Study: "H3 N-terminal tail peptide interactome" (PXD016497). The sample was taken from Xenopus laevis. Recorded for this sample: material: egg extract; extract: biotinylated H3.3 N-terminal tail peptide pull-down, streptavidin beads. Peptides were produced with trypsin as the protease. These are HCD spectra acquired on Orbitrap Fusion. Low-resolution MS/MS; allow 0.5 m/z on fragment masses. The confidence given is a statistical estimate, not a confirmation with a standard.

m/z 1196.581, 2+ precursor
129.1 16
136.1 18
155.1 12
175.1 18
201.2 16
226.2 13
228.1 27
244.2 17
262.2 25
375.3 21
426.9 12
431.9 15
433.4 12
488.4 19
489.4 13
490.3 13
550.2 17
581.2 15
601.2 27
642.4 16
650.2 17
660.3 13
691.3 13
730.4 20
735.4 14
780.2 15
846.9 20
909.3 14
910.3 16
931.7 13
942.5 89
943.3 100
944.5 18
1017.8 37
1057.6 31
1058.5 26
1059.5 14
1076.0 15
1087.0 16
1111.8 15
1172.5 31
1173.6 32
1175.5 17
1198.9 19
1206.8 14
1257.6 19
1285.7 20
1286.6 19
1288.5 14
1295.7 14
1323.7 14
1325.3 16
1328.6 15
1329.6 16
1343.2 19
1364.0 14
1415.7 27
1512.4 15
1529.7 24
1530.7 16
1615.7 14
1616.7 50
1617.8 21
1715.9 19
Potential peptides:
* VQTDSFVSNELDDPDELILSR, confident, 99%
Elemental formula: C102H162N26O40
Calculated monoisotopic mass: 2391.1442 Da
Share of listed intensity explained: 35%
Cleavages seen: 13 of 20
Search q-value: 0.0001
Residues the ladder does not order: V1-Q2, T3-S5, F6-V7, S8-E10, P14-D15
Matched peaks: 175.1 y1 | 262.2 y2 | 375.3 y3 | 488.4 y4 | 601.2 y5 | 730.4 y6 | 942.5 y8 | 1057.6 y9 | 1172.5 y10 | 1285.7 y11 | 1615.7 y14 | 931.7 y16 2+ | 228.1 b2 | 244.2 y2-H2O | 660.3 b6-H2O | 1529.7 b14-H2O | 650.2 a6 | 1058.5 y9 isotope | 1286.6 y11 isotope